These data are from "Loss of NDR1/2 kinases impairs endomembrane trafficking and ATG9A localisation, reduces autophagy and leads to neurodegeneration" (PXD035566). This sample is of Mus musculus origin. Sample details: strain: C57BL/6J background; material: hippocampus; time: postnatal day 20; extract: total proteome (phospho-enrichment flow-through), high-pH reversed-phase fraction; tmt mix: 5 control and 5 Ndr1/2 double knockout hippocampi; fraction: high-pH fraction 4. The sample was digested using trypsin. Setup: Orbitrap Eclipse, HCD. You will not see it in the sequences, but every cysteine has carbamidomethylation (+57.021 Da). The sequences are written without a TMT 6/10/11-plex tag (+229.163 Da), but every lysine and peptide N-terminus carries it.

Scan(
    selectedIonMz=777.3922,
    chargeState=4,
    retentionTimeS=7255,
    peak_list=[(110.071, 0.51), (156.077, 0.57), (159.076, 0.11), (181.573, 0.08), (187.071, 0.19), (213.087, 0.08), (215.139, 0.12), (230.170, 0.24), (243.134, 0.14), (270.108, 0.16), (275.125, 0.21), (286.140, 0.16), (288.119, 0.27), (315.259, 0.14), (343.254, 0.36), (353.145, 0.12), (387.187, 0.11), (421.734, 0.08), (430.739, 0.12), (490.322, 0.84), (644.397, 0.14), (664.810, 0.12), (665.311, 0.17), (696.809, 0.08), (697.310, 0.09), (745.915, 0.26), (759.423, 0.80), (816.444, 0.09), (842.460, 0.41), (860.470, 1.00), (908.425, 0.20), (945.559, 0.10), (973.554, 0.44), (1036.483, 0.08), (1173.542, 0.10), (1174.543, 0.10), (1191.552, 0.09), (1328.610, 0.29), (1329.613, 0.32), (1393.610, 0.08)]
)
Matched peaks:
156.077: y1
696.809: y11 2+
343.254: b1
490.322: b2
644.397: b4
759.423: b5
860.470: b6
973.554: b7
275.125: y2-H2O
1328.610: y11-CH4SO
664.810: y11-CH4SO 2+
842.460: b6-H2O
315.259: a1
945.559: a7
159.076: internal-TG
187.071: internal-GE
213.087: internal-PD
215.139: internal-TI
243.134: internal-LE
270.108: internal-PGD
286.140: internal-GEV
288.119: internal-ETG
387.187: internal-GDTI
110.071: imm. H
230.170: cleaved tag
665.311: y11-CH4SO 2+ isotope
697.310: y11 2+ isotope
1329.613: y11-CH4SO isotope
Hits:
1) IFPGDTILETGEVIPPM(+15.99)RDFPDQHH (confidence 90%)
Modified residues: oxidation on M17 | Molecular formula: C137[13C]4H213N34[15N]O42S | Intensity explained: 85% | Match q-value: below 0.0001 | Source protein: NADH dehydrogenase [ubiquinone] 1 beta subcomplex subunit 6 (Ndufb6, Q3UIU2) | Protein's organism: Mus musculus | Measured neutral mass: 3105.540 Da